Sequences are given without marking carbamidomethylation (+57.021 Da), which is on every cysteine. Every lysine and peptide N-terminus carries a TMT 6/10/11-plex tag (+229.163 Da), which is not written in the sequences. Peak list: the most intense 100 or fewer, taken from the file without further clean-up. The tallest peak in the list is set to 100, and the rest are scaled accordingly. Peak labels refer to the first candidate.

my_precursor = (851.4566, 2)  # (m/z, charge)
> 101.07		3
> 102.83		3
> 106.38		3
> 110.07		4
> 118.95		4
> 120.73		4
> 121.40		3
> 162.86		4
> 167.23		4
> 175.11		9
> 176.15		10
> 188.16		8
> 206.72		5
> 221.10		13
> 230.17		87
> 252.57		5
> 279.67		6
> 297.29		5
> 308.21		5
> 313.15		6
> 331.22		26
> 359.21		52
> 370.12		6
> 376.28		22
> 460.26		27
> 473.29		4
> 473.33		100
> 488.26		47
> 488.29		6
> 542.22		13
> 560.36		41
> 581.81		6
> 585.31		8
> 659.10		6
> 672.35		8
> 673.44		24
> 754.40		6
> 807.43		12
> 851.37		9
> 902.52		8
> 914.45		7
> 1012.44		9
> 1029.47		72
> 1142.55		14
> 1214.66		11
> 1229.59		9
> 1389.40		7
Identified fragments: y1 +K 376.28, y2 +P 473.33, y3 +S 560.36, y4 +I 673.44, y6 +ND 902.52, y9 +PSQ 1214.66, b1 +E 359.21, b2 +E 488.26, b3 +P 585.31, b4 +S 672.35, b6 +QN 914.45, b7 +D 1029.47, b8 +I 1142.55, b9 +S 1229.59, b7-NH3 1012.44, a1 331.22, a2 460.26, int(PSQ) 313.15, int(PSQND) 542.22, Imm-Q 101.07, tag ion 230.17
Best match: EEPSQNDISPK - very strong, 99%
PTMs: only the fixed ones | Theoretical neutral mass: 1700.8987 Da | Intensity explained: 79% | Species: Homo sapiens | Precursor neutral mass: 1700.899 Da

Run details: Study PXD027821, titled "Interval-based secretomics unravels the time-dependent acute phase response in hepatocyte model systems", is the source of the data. Sample origin: Homo sapiens. Experimental condition: material: secretome (cell culture supernatant). The sample was digested using trypsin. Measurements were performed with Q Exactive as the instrument.